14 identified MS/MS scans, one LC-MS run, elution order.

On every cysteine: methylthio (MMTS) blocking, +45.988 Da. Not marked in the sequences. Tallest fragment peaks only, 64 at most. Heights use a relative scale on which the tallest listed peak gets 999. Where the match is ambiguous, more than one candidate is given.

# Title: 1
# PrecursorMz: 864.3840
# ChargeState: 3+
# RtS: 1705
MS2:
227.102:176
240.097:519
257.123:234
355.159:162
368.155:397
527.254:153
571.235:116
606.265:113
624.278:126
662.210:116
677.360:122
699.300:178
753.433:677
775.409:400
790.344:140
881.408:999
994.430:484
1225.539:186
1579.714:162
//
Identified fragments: 527.254 -> y4; 881.408 -> y7 +PEQ; 1225.539 -> y10 +SEQ; 790.344 -> y13^2 +PEQ; 257.123 -> b2 +QQ; 240.097 -> b2-17; 368.155 -> b3-17; 994.430 -> b8-18; 227.102 -> int PE; 355.159 -> int QPE; 571.235 -> int PEQSE
Leading candidate: QQQQQQDQPEQSEQPEQHQDK
Conf.: 90%
Chemical formula: C103H159N35O44 | Order not shown by the fragments: Q3-Q8, P9-Q11, S12-Q14, P15-Q17, H18-K21

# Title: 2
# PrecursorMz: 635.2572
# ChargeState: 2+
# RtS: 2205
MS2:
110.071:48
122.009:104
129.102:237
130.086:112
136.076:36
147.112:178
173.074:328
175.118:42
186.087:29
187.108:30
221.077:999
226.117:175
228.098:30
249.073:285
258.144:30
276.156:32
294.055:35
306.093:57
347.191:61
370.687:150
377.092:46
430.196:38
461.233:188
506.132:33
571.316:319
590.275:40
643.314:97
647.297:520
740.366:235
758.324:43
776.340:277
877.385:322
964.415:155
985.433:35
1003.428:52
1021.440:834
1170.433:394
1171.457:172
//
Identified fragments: 147.112 -> y1 +K; 276.156 -> y2 +E; 347.191 -> y3 +A; 461.233 -> y4 +N; 590.275 -> y5 +E; 647.297 -> y6 +G; 776.340 -> y7 +E; 877.385 -> y8 +T; 964.415 -> y9 +S; 1021.440 -> y10 +G; 1170.433 -> y11 +C; 249.073 -> b2 +VC; 306.093 -> b3 +G; 129.102 -> y1-18; 130.086 -> y1-17; 258.144 -> y2-18; 758.324 -> y7-18; 430.196 -> y8-18^2; 1003.428 -> y10-18; 221.077 -> a2; 186.087 -> int NA; 294.055 -> int CGS
Leading candidate: VCGSTEGENAEK
Conf.: 99%
Chemical formula: C48H80N14O22S2 | Order not shown by the fragments: none

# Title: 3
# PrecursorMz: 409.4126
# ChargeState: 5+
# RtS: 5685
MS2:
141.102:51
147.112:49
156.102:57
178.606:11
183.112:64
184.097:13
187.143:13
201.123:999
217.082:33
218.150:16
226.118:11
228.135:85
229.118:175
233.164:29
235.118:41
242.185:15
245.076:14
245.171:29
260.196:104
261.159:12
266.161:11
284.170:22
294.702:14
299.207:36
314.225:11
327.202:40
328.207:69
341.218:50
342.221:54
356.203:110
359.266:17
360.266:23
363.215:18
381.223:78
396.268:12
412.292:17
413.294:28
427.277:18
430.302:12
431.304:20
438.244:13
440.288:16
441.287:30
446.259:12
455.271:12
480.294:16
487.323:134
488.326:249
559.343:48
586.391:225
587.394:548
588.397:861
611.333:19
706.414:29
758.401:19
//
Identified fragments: 147.112 -> y1 +K; 284.170 -> y2 +H; 381.223 -> y3 +P; 480.294 -> y4 +V; 611.333 -> y5 +M; 758.401 -> y6 +F; 356.203 -> b3 +RAQ; 178.606 -> b3^2; 455.271 -> b4 +V; 266.161 -> y2-18; 363.215 -> y3-18; 438.244 -> b4-17; 328.207 -> a3; 427.277 -> a4
Leading candidate: RAQVDEETLDKFMVPHK
Conf.: 90%
Chemical formula: C89H143N25O28S | Order not shown by the fragments: R1-Q3, D5-K11
Likely co-fragmented peptide: IFIIDAK (2+, m/z 410.25): 218.150 -> y2; 261.159 -> b2; 446.259 -> y4; 487.323 -> b4; 559.343 -> y5; 706.414 -> y6

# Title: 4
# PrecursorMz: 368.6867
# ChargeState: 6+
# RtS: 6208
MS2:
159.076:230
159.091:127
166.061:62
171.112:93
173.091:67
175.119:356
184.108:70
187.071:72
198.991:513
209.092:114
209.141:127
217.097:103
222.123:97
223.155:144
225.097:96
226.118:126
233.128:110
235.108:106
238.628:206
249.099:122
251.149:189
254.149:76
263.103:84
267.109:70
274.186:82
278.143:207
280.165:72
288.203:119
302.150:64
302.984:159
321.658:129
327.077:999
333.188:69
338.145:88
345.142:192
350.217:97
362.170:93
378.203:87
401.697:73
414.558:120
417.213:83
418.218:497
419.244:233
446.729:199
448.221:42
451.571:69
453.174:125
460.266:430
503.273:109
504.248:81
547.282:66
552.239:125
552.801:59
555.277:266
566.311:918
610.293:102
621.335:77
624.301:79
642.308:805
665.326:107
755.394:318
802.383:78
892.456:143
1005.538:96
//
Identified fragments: 175.119 -> y1 +R; 418.218 -> y3 +GW; 555.277 -> y4 +H; 278.143 -> y4^2; 642.308 -> y5 +S; 321.658 -> y5^2; 755.394 -> y6 +I; 378.203 -> y6^2; 892.456 -> y7 +H; 446.729 -> y7^2; 1005.538 -> y8 +I; 503.273 -> y8^2; 552.801 -> y9^2 +V; 621.335 -> y10^2 +H; 414.558 -> y10^3; 504.248 -> b4; 552.239 -> b9^2; 624.301 -> y5-18; 226.118 -> b2-18; 338.145 -> int AEH; 350.217 -> int HVI; 453.174 -> int DAEH; 159.091 -> imm(W)
Leading candidate: DKPYFDAEHVIHISHGWR
Conf.: 99%
Chemical formula: C102H143N29O27 | Order not shown by the fragments: D1-Y4, F5-E8, G16-W17

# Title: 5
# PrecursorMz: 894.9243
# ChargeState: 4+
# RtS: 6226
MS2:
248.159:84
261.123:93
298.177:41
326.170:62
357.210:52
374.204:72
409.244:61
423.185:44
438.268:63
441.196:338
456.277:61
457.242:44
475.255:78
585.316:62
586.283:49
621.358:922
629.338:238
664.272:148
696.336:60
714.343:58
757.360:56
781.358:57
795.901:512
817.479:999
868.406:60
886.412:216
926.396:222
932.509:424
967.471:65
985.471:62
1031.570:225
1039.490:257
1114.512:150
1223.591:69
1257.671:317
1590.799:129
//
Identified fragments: 248.159 -> y2 +TK; 621.358 -> y5 +PYI; 817.479 -> y7 +PV; 409.244 -> y7^2; 932.509 -> y8 +D; 1031.570 -> y9 +V; 1257.671 -> y11 +PE; 629.338 -> y11^2; 357.210 -> b3 +EVK; 456.277 -> b4 +V; 585.316 -> b5 +E; 886.412 -> b8 +GED; 985.471 -> b9 +V; 1114.512 -> b10 +E; 1223.591 -> y22-17^2; 438.268 -> b4-18; 868.406 -> b8-18; 967.471 -> b9-18; 261.123 -> int PY; 326.170 -> int PEV; 374.204 -> int PYI; 441.196 -> int PEVD; 457.242 -> int PVPY; 475.255 -> int PYIT
Leading candidate: EVKVEGEDVEM[Oxidation]TDEGAKAEQEPEVDPVPYITK
Conf.: 90%
Chemical formula: C153H242N36O60S | Order not shown by the fragments: E1-K3, G6-D8, M11-E21, P22-E23, P26-V27, P28-I30, T31-K32

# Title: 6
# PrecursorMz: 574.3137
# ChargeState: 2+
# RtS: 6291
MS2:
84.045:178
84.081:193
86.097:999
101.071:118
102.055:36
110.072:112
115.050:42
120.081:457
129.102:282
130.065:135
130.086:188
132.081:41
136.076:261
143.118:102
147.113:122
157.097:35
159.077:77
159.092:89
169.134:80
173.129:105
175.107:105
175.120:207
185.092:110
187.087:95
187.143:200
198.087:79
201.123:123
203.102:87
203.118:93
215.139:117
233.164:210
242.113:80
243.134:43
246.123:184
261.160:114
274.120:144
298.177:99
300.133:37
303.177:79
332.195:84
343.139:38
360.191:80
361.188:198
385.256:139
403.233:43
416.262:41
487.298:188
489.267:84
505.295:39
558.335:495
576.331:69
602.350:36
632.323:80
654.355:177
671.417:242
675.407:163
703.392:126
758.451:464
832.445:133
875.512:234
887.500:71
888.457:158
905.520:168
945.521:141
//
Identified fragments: 147.113 -> y1 +K; 489.267 -> y4 +LND; 602.350 -> y5 +I; 703.392 -> y6 +T; 832.445 -> y7 +E; 945.521 -> y8 +L; 203.102 -> b2 +TT; 129.102 -> y1-18; 130.086 -> y1-17; 185.092 -> b2-18; 298.177 -> b3-18; 175.107 -> a2; 84.045 -> imm(E-18); 84.081 -> imm(K-17); 86.097 -> imm(L/I); 102.055 -> imm(E)
Leading candidate: TTLETILNDK
Conf.: 99%
Chemical formula: C49H86N12O19 | Order not shown by the fragments: L7-D9

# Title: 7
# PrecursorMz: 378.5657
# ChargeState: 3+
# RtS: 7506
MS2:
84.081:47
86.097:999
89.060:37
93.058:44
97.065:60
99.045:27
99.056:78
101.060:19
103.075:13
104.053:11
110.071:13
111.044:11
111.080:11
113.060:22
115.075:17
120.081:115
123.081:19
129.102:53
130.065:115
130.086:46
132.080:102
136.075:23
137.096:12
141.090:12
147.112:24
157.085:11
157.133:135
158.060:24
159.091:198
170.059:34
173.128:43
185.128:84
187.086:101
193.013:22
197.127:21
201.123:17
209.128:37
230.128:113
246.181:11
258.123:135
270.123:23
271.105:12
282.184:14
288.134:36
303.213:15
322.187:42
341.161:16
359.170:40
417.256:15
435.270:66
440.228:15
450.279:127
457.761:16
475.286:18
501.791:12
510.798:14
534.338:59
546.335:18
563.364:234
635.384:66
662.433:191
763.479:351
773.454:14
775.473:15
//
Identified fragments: 147.112 -> y1 +K; 303.213 -> y2 +R; 450.279 -> y3 +F; 563.364 -> y4 +L; 282.184 -> y4^2; 662.433 -> y5 +V; 763.479 -> y6 +T; 475.286 -> y7^2 +W; 510.798 -> y8^2 +A; 185.128 -> b2 +IA; 129.102 -> y1-18; 130.086 -> y1-17; 546.335 -> y4-17; 501.791 -> y8-18^2; 157.133 -> a2; 173.128 -> int TV-28; 201.123 -> int TV; 230.128 -> int AW-28; 258.123 -> int AW; 270.123 -> int WT-18; 288.134 -> int WT; 341.161 -> int AWT-18; 359.170 -> int AWT; 417.256 -> int LFR; 84.081 -> imm(K-17); 86.097 -> imm(L/I); 120.081 -> imm(F); 159.091 -> imm(W)
Leading candidate: IAWTVLFRK
Conf.: 99%
Chemical formula: C56H88N14O11 | Order not shown by the fragments: none

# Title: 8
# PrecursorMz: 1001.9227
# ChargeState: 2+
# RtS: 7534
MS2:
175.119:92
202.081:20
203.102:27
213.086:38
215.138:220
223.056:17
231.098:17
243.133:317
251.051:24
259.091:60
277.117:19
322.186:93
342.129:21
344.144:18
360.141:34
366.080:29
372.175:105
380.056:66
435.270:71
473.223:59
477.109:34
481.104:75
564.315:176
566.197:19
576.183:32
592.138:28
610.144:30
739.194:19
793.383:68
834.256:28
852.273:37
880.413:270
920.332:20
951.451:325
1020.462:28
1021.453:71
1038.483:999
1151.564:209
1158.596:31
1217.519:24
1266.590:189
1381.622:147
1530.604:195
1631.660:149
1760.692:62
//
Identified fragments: 175.119 -> y1 +R; 322.186 -> y2 +F; 435.270 -> y3 +L; 564.315 -> y4 +E; 793.383 -> y6 +ND; 880.413 -> y7 +S; 951.451 -> y8 +A; 1038.483 -> y9 +S; 1151.564 -> y10 +I; 1266.590 -> y11 +D; 1381.622 -> y12 +D; 1530.604 -> y13 +C; 1631.660 -> y14 +T; 1760.692 -> y15 +E; 243.133 -> b2 +LE; 372.175 -> b3 +E; 473.223 -> b4 +T; 852.273 -> b7 +CDD; 1020.462 -> y9-18; 1021.453 -> y9-17; 834.256 -> b7-18; 215.138 -> a2; 202.081 -> int SN; 203.102 -> int ET-28; 213.086 -> int ET-18; 223.056 -> int TC-28; 231.098 -> int ET; 251.051 -> int TC; 259.091 -> int EE; 342.129 -> int EET-18; 344.144 -> int DDI; 360.141 -> int EET; 366.080 -> int TCD; 380.056 -> int CDD; 481.104 -> int TCDD
Leading candidate: LEETCDDISASNDELFR
Conf.: 99%
Chemical formula: C81H127N21O34S2 | Order not shown by the fragments: L1-E2, N12-D13

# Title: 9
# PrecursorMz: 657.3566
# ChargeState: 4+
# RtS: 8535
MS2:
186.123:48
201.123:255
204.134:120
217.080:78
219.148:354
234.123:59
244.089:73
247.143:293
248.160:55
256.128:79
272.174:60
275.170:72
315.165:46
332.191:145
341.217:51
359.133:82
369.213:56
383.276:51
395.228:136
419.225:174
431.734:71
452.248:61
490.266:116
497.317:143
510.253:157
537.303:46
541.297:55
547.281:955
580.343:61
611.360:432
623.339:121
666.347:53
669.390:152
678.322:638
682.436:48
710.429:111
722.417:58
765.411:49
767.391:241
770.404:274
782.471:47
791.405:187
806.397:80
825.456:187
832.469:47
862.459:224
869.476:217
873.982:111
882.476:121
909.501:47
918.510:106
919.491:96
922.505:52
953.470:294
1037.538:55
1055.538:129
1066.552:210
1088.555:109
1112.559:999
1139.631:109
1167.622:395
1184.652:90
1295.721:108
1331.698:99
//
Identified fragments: 204.134 -> y2 +GK; 275.170 -> y3 +A; 332.191 -> y4 +G; 419.225 -> y5 +S; 490.266 -> y6 +A; 547.281 -> y7 +G; 678.322 -> y8 +M; 791.405 -> y9 +L; 1331.698 -> y15; 666.347 -> y15^2; 383.276 -> b3 +RIL; 497.317 -> b4 +N; 611.360 -> b5 +N; 710.429 -> b6 +V; 825.456 -> b7 +D; 882.476 -> b8 +G; 1167.622 -> b10 +WV; 1295.721 -> b11 +K; 832.469 -> b15^2; 918.510 -> b17^2 +TA; 186.123 -> y2-18; 315.165 -> y4-17; 873.982 -> b16-18^2; 909.501 -> b17-18^2; 682.436 -> a6; 1139.631 -> a10; 256.128 -> int PGT; 341.217 -> int ILN; 359.133 -> int DGW; 369.213 -> int PGTL; 541.297 -> int PGTLTA
Leading candidate: RILNNVDGWVKPGTLTALMGASGAGK
Conf.: 99%
Chemical formula: C115H192N34O34S | Order not shown by the fragments: R1-L3, W9-V10, P12-L15, T16-A17, G25-K26

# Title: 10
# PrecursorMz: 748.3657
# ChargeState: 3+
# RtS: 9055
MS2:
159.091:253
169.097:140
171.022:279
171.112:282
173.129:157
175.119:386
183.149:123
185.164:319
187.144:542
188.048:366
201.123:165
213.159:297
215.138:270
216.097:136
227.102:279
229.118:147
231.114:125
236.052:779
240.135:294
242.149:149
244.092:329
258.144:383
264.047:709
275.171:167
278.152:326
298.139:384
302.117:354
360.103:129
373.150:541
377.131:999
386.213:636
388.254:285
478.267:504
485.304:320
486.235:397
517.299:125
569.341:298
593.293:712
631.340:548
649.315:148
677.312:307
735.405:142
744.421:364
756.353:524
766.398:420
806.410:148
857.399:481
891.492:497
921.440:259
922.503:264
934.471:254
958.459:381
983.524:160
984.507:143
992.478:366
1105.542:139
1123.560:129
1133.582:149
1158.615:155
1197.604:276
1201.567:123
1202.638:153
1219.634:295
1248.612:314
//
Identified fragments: 275.171 -> y2 +QK; 388.254 -> y3 +L; 517.299 -> y4 +E; 631.340 -> y5 +N; 744.421 -> y6 +I; 891.492 -> y7 +F; 1133.582 -> y9 +NQ; 1248.612 -> y10 +D; 264.047 -> b2 +NC; 377.131 -> b3 +L; 258.144 -> y2-17; 360.103 -> b3-17; 236.052 -> a2
Leading candidate: NCLFTIEKDNQFINELQK
Conf.: 99%
Chemical formula: C98H155N25O31S2 | Order not shown by the fragments: N1-C2, F4-K8, N10-Q11, Q17-K18

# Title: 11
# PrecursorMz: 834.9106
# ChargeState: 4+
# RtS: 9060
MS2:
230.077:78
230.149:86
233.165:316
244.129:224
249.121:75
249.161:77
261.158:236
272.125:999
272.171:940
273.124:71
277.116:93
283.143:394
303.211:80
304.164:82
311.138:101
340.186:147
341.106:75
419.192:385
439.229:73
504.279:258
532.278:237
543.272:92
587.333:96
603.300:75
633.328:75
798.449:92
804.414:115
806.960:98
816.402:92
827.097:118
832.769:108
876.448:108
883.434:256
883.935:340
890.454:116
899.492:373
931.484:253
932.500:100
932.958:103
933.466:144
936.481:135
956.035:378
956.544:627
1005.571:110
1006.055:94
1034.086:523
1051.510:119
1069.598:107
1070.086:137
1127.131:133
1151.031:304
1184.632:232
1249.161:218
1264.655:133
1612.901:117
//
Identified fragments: 303.211 -> y2 +KR; 931.484 -> y7; 1264.655 -> y10 +GYI; 804.414 -> y13^2 +VED; 883.434 -> y15^2 +TG; 932.958 -> y16^2 +V; 816.402 -> y21^3; 890.454 -> b8; 883.935 -> y15^2 13C; 933.466 -> y16^2 13C
Leading candidate: ITKFEDGVFTGNYVTGVEDGYIQELEEKR
Conf.: 90%
Chemical formula: C149H226N36O51 | Order not shown by the fragments: I1-V8, F9-Y13, T15-G16, V17-D19, G20-I22, Q23-E27, K28-R29

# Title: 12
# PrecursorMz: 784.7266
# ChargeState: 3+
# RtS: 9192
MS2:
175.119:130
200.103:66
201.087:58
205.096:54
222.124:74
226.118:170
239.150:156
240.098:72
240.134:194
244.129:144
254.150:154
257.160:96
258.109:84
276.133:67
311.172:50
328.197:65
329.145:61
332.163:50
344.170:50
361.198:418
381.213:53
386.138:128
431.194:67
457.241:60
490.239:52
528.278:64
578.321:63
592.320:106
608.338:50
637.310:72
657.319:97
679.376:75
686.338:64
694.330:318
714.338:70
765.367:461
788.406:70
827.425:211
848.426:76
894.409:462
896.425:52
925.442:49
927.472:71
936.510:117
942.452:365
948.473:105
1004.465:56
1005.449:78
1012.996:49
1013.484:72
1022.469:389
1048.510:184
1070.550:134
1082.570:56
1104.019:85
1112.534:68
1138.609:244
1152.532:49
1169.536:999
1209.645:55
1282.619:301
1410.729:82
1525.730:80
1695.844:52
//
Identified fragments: 175.119 -> y1 +R; 361.198 -> y2 +W; 490.239 -> y3 +E; 637.310 -> y4 +F; 694.330 -> y5 +G; 765.367 -> y6 +A; 894.409 -> y7 +E; 1022.469 -> y8 +Q; 1169.536 -> y9 +F; 1282.619 -> y10 +I; 1525.730 -> y12 +DK; 1695.844 -> y14 +GL; 848.426 -> y14^2; 948.473 -> y16^2 +AE; 1012.996 -> y17^2 +E; 1048.510 -> y18^2 +A; 1112.534 -> y19^2 +Q; 257.160 -> b2 +KQ; 328.197 -> b3 +A; 457.241 -> b4 +E; 528.278 -> b5 +A; 657.319 -> b6 +E; 714.338 -> b7 +G; 827.425 -> b8 +L; 942.452 -> b9 +D; 1070.550 -> b10 +K; 592.320 -> b11^2 +I; 344.170 -> y2-17; 1004.465 -> y8-18; 1005.449 -> y8-17; 1104.019 -> y19-17^2; 239.150 -> b2-18; 240.134 -> b2-17; 311.172 -> b3-17; 200.103 -> int QA; 201.087 -> int AE; 205.096 -> int GF; 240.098 -> int QE-18; 244.129 -> int DK; 258.109 -> int QE; 276.133 -> int FQ; 329.145 -> int QAE
Leading candidate: KQAEAEGLDKIFQEAGFEWR
Conf.: 99%
Chemical formula: C106H158N28O33 | Order not shown by the fragments: none

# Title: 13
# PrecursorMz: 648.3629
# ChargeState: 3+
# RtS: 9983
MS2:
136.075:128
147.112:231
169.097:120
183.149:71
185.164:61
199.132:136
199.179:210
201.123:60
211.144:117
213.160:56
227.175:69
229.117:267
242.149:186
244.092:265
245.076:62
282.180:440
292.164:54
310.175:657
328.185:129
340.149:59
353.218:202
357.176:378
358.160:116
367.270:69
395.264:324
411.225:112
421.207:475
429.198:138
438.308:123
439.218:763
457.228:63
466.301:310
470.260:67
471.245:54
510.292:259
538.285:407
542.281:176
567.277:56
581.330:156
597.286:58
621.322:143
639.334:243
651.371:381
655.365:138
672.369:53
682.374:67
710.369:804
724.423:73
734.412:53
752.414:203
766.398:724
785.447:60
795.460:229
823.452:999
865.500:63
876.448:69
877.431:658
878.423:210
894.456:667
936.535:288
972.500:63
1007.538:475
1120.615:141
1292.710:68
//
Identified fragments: 147.112 -> y1 +K; 310.175 -> y2 +Y; 439.218 -> y3 +E; 538.285 -> y4 +V; 651.371 -> y5 +L; 766.398 -> y6 +D; 894.456 -> y7 +Q; 1007.538 -> y8 +L; 1120.615 -> y9 +L; 169.097 -> b2 +AP; 282.180 -> b3 +L; 353.218 -> b4 +A; 466.301 -> b5 +I; 581.330 -> b6 +D; 710.369 -> b7 +E; 823.452 -> b8 +I; 936.535 -> b9 +L; 1292.710 -> b12 +LQD; 292.164 -> y2-18; 421.207 -> y3-18; 876.448 -> y7-18; 877.431 -> y7-17; 438.308 -> a5; 682.374 -> a7; 795.460 -> a8; 183.149 -> int PL-28; 185.164 -> int LV-28; 199.179 -> int IL-28; 201.123 -> int ID-28; 211.144 -> int PL; 213.160 -> int LV; 227.175 -> int IL; 229.117 -> int ID; 242.149 -> int LQ; 244.092 -> int QD; 245.076 -> int DE; 328.185 -> int DLV; 340.149 -> int IDE-18; 357.176 -> int LQD; 358.160 -> int IDE; 395.264 -> int PLAI; 429.198 -> int AIDE; 457.228 -> int DLVE; 470.260 -> int LLQD; 471.245 -> int IDEI; 510.292 -> int PLAID; 639.334 -> int PLAIDE; 136.075 -> imm(Y)
Leading candidate: APLAIDEILLQDLVEYK
Conf.: 99%
Chemical formula: C90H147N19O28 | Order not shown by the fragments: A1-P2

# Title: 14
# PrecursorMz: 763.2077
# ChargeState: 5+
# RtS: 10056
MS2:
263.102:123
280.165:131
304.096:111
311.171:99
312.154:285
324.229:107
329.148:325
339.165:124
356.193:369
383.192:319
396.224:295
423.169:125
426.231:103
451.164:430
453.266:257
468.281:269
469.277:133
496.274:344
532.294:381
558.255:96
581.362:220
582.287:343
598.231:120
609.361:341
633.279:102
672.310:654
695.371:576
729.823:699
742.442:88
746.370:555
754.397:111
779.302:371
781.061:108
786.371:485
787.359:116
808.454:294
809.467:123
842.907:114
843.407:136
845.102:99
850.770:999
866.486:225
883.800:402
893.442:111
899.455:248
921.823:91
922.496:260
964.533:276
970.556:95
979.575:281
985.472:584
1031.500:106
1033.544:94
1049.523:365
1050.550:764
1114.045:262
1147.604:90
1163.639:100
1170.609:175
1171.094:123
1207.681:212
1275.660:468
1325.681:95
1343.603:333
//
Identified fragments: 532.294 -> y4; 1343.603 -> y12; 672.310 -> y12^2; 729.823 -> y13^2 +D; 786.371 -> y14^2 +I; 842.907 -> y15^2 +I; 899.455 -> y16^2 +I; 985.472 -> y18^2 +GD; 1049.523 -> y19^2 +K; 1114.045 -> y20^2 +E; 1170.609 -> y21^2 +L; 1275.660 -> y23^2 +PL; 850.770 -> y23^3; 883.800 -> y24^3 +V; 396.224 -> b5; 582.287 -> b7 +DA; 695.371 -> b8 +L; 808.454 -> b9 +I; 922.496 -> b10 +N; 1050.550 -> b11 +Q; 1163.639 -> b12 +I; 1033.544 -> b11-17; 312.154 -> int PVD; 324.229 -> int PLL; 356.193 -> int INQ; 383.192 -> int APVD; 453.266 -> int PLLE; 469.277 -> int LINQ; 496.274 -> int PVDAL; 581.362 -> int PLLEK; 609.361 -> int PVDALI; 843.407 -> y15^2 13C
Leading candidate: AGAPVDALINQIVPLLEKGDIIIDGGNSHFPDSNRR
Conf.: 99%
Chemical formula: C167H271N49O53 | Order not shown by the fragments: A1-V5, D6-A7, P14-L15, G19-D20, G25-D32, S33-R36

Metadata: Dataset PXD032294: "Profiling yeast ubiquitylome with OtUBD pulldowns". The origin of the sample is Saccharomyces cerevisiae. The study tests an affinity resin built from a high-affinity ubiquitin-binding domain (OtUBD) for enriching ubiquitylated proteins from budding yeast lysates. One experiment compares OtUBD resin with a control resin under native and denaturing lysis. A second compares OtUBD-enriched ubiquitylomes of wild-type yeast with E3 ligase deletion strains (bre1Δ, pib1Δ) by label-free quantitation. The sample: material: whole cell lysate, affinity pulldown eluate; medium: YPD; time: mid-exponential phase. Proteolysis: trypsin. Measured on Q Exactive.